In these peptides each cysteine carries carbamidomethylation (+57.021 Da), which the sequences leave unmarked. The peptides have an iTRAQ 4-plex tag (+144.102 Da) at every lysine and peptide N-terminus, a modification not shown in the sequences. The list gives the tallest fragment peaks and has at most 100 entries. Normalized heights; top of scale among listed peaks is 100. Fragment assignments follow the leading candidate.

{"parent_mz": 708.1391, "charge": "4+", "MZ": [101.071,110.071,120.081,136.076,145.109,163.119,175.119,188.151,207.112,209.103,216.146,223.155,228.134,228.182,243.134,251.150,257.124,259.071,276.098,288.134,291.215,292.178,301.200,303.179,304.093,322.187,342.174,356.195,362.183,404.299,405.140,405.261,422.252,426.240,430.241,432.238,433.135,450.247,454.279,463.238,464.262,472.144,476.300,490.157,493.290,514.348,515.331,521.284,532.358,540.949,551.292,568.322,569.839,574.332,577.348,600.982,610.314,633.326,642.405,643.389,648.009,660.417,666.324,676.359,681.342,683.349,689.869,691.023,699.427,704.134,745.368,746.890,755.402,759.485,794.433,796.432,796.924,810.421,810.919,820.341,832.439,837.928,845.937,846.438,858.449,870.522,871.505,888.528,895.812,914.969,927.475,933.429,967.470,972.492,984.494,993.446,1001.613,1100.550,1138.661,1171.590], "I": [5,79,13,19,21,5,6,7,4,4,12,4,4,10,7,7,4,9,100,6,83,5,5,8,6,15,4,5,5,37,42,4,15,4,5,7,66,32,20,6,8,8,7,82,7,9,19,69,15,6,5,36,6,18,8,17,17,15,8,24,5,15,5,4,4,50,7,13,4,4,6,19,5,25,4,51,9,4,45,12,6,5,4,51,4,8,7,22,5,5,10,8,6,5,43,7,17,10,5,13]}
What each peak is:
m/z 101.071: immonium Q
m/z 110.071: immonium H
m/z 120.081: immonium F
m/z 145.109: whole tag
m/z 188.151: a1
m/z 209.103: int(AH)
m/z 216.146: b1
m/z 223.155: int(HL-CO)
m/z 228.134: int(LN)
m/z 243.134: int(LE)
m/z 251.150: int(HL)
m/z 257.124: int(QQ)
m/z 291.215: y1
m/z 303.179: b2
m/z 322.187: int(AHL)
m/z 356.195: int(LNQ)
m/z 404.299: y2
m/z 422.252: a3
m/z 432.238: b3-H2O
m/z 450.247: b3
m/z 493.290: a4
m/z 514.348: y3-H2O
m/z 515.331: y3-NH3
m/z 521.284: b4
m/z 532.358: y3
m/z 569.839: y8^2+
m/z 610.314: b14^3+
m/z 633.326: b9^2+
m/z 642.405: y4-H2O
m/z 643.389: y4-NH3
m/z 648.009: b15^3+
m/z 660.417: y4
m/z 689.869: b10^2+
m/z 691.023: b16^3+
m/z 745.368: int(PMEDK)
m/z 746.890: b11^2+
m/z 759.485: y5
m/z 810.919: b12^2+
m/z 837.928: b13-NH3^2+
m/z 846.438: b13^2+
m/z 858.449: int(PMEDKL)
m/z 870.522: y6-H2O
m/z 871.505: y6-NH3
m/z 888.528: y6
m/z 914.969: b14^2+
m/z 993.446: b8
m/z 1001.613: y7
m/z 1138.661: y8
Top hit: ASFAPMEDKLNQAHLEVQQLK
Match confidence: 99%
Mods: only the fixed ones; Chemical formula: C117[13C]9H205N32[15N]3O36S; Calculated monoisotopic mass: 2828.5220 Da; Matched intensity: 51%; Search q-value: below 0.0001; Source protein: Outer dense fiber protein 2 (Odf2, A3KGV1); Protein positions: 513-533; Organism: Mus musculus; Order not fixed by the main ion series: P5-D8

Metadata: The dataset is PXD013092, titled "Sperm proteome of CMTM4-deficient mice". This sample is of Mus musculus origin. Experimental condition: material: sperm; itraq mix: Cmtm4 knockout and wild type. Digested with trypsin. Recorded on Q Exactive.